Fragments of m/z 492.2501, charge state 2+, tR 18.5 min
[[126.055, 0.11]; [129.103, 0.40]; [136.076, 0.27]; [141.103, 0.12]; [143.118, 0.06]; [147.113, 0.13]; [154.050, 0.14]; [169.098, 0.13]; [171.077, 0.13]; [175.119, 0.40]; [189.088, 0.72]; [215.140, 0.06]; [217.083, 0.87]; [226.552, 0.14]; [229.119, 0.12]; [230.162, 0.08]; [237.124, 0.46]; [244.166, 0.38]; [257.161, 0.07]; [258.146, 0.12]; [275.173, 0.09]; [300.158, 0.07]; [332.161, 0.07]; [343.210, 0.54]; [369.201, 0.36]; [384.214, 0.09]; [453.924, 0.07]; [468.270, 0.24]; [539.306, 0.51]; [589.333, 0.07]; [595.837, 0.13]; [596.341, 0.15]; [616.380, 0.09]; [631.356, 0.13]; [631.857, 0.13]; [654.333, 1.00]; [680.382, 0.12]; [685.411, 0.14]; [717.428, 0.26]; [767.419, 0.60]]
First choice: SEIDAVGHR
Reliability: 0.99
Mods: none
Intensity explained: 51%
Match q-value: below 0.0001
Source protein: Acetate kinase (ackA, H9UAT5)
Species: Fervidobacterium pennivorans
Measured neutral mass: 982.486 Da
Cleavage: one end was not made by the enzyme
Residues whose order the peaks leave open: S1-E2, G7-H8
Marked peaks:
y6: 654.333
b2: 217.083
a2: 189.088
y7: 767.419
y5: 539.306
y1: 175.119
y3: 369.201
y4: 468.270
int. ID: 229.119
y7++: 384.214
int. IDA: 300.158

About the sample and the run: The sample was taken from Fervidobacterium pennivorans DSM 9078. Experimental condition: strain: DSM 9078; genome: CP003260. Proteins were cut into peptides with trypsin. Data acquired on Orbitrap Exploris 480.